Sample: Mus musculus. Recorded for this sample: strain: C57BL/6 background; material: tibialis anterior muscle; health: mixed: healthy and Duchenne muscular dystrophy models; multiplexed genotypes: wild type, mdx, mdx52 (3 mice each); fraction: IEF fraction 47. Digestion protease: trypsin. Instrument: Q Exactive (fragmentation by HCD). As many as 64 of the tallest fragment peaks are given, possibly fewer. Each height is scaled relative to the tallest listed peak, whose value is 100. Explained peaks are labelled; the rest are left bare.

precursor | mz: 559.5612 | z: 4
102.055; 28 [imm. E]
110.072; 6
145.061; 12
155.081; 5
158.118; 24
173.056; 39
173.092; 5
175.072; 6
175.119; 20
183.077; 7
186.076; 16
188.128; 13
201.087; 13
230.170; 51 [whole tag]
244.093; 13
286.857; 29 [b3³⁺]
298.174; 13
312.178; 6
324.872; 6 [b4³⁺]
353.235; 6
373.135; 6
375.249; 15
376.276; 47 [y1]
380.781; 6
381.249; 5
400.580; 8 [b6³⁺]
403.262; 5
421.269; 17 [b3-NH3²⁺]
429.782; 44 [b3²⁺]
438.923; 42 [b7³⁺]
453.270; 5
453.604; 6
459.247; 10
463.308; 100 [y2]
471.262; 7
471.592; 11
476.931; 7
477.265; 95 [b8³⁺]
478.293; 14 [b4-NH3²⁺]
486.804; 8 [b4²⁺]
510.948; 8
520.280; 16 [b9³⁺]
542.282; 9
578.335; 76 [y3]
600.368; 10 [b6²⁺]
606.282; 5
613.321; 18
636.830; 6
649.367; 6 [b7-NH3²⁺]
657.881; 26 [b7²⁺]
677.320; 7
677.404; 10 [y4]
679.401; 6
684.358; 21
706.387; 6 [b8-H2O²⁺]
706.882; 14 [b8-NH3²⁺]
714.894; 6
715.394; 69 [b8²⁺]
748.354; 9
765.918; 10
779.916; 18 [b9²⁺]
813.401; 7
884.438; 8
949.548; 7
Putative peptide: [+229.1629]-RK[+229.1629]DNLNDDEVDSK[+229.1629] [99%]
Elemental formula: C85[13C]12H162N23[15N]3O33
Precursor mass error: +2.0 ppm
Explained intensity: 64%
Bonds covered: 9 of 12
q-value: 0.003
Source protein: Tyrosine-protein kinase Lyn (Lyn, P25911)
Protein's organism: Mus musculus
Neutral mass: 2234.216 Da
Residues the ladder does not order: R1-D3, L5-N6